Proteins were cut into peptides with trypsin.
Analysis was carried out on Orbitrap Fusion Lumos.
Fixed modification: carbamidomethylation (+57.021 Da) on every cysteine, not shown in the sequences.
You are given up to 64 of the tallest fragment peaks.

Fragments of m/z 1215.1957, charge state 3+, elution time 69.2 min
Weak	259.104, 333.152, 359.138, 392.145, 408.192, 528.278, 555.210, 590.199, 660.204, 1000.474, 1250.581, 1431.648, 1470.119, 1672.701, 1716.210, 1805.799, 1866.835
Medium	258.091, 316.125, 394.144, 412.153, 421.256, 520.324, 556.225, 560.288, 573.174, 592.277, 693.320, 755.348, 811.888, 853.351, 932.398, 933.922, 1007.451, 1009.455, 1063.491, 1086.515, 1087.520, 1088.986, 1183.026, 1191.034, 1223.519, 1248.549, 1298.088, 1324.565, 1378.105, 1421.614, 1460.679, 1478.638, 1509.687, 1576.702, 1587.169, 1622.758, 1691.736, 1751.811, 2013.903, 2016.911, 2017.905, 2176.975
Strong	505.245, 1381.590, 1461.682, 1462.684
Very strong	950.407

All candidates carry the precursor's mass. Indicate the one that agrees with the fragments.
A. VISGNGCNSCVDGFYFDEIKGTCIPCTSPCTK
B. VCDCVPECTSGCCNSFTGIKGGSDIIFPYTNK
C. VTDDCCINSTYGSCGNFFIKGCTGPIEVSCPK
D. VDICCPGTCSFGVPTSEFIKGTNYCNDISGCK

Option A: VISGNGCNSCVDGFYFDEIKGTCIPCTSPCTK. b and y ion matches: 31 for A, 0 for B, 0 for C and 1 for D.

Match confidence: 99%
Ion assignments: 258.091 PC internal; 259.104 SGN internal; 316.125 SGNG internal; 359.138 PCT internal; 392.145 FDE internal; 408.192 y3; 505.245 y4; 528.278 b6; 555.210 YFDE internal; 592.277 y5; 693.320 y6; 755.348 y13(2+); 811.888 y14(2+); 853.351 y7; 932.398 y8-H2O; 933.922 y16(2+); 950.407 y8; 1007.451 y17(2+); 1063.491 y9; 1088.986 y18(2+); 1191.034 y20(2+); 1223.519 y10; 1248.549 y21(2+); 1298.088 y22(2+); 1324.565 y11; 1378.105 y23(2+); 1381.590 y12; 1421.614 y24(2+); 1470.119 y25-NH3(2+); 1478.638 y25(2+); 1509.687 y13; 1587.169 y27(2+); 1622.758 y14; 1672.701 y29(2+); 1716.210 y30(2+); 1751.811 y15; 1866.835 y16; 2013.903 y17; 2176.975 y18